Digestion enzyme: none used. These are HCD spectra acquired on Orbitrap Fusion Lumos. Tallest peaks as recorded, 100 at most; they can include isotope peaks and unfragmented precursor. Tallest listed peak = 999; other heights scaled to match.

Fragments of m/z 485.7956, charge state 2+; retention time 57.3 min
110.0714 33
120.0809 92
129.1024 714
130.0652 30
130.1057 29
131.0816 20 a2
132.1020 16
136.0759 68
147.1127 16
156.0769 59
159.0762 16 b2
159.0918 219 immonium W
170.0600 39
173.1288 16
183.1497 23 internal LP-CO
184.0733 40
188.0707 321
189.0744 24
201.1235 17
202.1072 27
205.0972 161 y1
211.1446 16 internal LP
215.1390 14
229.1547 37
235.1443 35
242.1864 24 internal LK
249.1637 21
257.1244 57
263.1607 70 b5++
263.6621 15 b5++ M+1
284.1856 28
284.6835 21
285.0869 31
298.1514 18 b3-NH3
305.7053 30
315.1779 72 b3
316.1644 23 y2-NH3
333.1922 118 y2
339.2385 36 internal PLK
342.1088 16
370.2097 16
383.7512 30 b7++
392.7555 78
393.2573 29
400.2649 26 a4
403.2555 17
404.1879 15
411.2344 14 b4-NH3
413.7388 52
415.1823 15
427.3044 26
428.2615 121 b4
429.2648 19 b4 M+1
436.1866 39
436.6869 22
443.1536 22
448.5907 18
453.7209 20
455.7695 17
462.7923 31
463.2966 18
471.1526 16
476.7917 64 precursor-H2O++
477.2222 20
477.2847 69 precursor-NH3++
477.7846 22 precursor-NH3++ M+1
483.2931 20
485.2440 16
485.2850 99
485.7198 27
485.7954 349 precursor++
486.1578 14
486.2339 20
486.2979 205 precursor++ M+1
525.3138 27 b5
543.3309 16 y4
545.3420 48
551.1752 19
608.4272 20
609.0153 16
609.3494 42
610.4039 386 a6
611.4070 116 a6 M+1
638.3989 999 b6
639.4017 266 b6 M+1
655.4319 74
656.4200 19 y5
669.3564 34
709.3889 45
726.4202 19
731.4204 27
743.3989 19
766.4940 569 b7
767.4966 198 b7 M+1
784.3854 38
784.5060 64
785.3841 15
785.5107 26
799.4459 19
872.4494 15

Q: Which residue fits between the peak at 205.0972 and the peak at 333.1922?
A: The interval measures 128.0950 and matches lysine (K), residue mass 128.0950.

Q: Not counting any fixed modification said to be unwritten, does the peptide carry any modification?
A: No, nothing to report.

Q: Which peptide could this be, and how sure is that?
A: SARLPLKW (prob. 0.99)

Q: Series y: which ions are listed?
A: y1, y2, y4 and y5.